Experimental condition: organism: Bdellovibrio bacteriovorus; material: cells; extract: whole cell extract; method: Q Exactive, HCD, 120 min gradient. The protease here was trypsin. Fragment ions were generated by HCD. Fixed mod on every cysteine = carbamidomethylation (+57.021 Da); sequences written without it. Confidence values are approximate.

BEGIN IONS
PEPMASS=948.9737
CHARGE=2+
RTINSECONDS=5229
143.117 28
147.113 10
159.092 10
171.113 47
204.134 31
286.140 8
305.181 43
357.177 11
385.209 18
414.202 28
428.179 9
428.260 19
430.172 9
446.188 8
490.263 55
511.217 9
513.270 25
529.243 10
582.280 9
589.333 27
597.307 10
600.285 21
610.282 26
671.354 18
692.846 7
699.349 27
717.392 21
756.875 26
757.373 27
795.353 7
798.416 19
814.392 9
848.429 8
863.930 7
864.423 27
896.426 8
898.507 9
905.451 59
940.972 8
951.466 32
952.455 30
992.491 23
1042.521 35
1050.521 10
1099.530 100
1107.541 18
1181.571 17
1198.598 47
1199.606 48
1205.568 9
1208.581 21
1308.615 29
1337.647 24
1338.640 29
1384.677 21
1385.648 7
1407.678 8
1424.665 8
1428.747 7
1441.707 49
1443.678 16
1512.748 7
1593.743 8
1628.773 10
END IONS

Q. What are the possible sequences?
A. AVVDAGWVGHGMQVGQTGK
Est. probability: 99%
Lower-ranked matches: none

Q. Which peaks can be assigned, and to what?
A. 1099.530 = y11, 905.451 = y9, 490.263 = y5, 1441.707 = y14, 1199.606 = y12+i, 1198.598 = y12, 171.113 = b2, 305.181 = y3, 1042.521 = y10, 204.134 = y2, 1308.615 = b13, 143.117 = a2, 589.333 = y6, 757.373 = y15^2+i, 699.349 = b7, 756.875 = y15^2, 513.270 = b6, 992.491 = b10, 1384.677 = y13, 717.392 = y7, 798.416 = b8, 385.209 = b4, 671.354 = a7, 1181.571 = y12-NH3, 147.113 = y1, 159.092 = imm W, 814.392 = y16^2, 430.172 = internal DAGW, 1407.678 = b14, 848.429 = y8, 1424.665 = y14-NH3, 286.140 = internal VDA, 1512.748 = y15, 692.846 = y13^2, 863.930 = y17^2

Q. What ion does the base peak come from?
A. The signal at m/z 1099.530 corresponds to y11, namely the last 11 residues (GHGMQVGQTGK), charge 1+.

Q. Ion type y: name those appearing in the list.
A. y1, y2, y3, y5, y6, y7, y8, y9, y10, y11, y12, y13, y14, y15, y16 and y17.